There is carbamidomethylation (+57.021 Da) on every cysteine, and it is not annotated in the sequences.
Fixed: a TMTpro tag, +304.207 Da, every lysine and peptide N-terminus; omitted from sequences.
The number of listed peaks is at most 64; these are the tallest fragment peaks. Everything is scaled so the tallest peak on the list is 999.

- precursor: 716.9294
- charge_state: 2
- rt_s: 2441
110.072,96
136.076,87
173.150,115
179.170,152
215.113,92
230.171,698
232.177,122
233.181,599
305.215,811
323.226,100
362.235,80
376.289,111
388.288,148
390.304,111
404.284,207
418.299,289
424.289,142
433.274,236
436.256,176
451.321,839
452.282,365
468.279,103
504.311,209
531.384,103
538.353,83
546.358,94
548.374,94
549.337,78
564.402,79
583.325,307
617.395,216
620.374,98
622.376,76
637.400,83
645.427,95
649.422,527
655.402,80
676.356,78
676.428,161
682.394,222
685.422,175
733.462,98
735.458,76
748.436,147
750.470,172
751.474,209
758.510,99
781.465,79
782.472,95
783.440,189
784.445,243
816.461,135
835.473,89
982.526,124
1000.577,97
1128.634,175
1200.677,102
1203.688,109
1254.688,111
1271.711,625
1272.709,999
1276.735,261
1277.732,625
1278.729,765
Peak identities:
451.321 y1
685.422 y3
816.461 y4
1000.577 y6
433.274 b1
504.311 b2
617.395 b3
748.436 b4
835.473 b5
305.215 whole tag
Plausible peptides: {"QAIMSFK": "98%"}
Chemical formula: C53[13C]14H111N11[15N]4O16S; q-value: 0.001; Measured neutral mass: 1431.844 Da

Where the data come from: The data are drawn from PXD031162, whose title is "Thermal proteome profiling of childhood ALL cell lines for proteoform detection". The sample under study is from Homo sapiens. Proteins were digested with trypsin. Note that the data were acquired on Q Exactive HF with HCD fragmentation.